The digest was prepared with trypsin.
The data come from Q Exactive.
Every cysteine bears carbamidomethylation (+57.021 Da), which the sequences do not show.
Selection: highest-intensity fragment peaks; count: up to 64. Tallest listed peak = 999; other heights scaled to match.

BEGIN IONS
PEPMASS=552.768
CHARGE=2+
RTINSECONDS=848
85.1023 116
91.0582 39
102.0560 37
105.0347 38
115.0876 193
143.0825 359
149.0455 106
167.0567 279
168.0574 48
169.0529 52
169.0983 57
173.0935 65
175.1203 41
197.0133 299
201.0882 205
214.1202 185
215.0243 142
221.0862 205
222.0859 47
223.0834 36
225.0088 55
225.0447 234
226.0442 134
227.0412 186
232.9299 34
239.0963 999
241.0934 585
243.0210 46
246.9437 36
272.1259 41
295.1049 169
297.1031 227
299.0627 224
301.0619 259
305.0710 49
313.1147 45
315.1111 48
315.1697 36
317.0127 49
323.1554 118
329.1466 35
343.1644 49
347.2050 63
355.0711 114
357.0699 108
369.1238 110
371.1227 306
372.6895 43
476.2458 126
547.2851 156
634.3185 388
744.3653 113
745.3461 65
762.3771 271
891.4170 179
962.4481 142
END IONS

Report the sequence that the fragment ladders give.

Taking the precursor at m/z 552.768 with its charge of 2+, we get a neutral mass of 1103.521 Da.

Start at 19.018 (water plus a proton) and follow the y series from the C-terminus:
y1 175.1203: +156.1025 = R
y3 347.2050: +172.0847 = possibly A + T
y4 476.2458: +129.0408 = E
y5 547.2851: +71.0393 = A
y6 634.3185: +87.0334 = S
y7 762.3771: +128.0586 = Q
y8 891.4170: +129.0399 = E
y9 962.4481: +71.0311 = A
Whole peptide (MH+) minus the last y ion: 142.08 = maybe A + A

b series (read from the N-terminus; start 1.007, a proton):
b2 143.0825: +142.0752 = maybe A + A
b3 214.1202: +71.0377 = A
b4 343.1644: +129.0442 = E

Result: <gap 142.0752>AEQSAE<gap 172.0847>R, incomplete where a mass is shown.

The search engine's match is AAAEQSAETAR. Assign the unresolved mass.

Gap 142.0752 -> AA (142.074)
Gap 172.0847 -> TA (172.085)
Whole peptide: calculated 1103.521 Da, measured 1103.521.

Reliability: very strong, 99%
Fragment matches:
634.3185	y6
143.0825	b2
762.3771	y7
115.0876	a2
214.1202	b3
891.4170	y8
547.2851	y5
962.4481	y9
476.2458	y4
744.3653	y7-H2O
745.3461	y7-NH3
347.2050	y3
343.1644	b4
372.6895	y7-H2O²⁺
175.1203	y1
272.1259	AAE internal
102.0560	imm(E)
315.1697	a4
329.1466	AEQ internal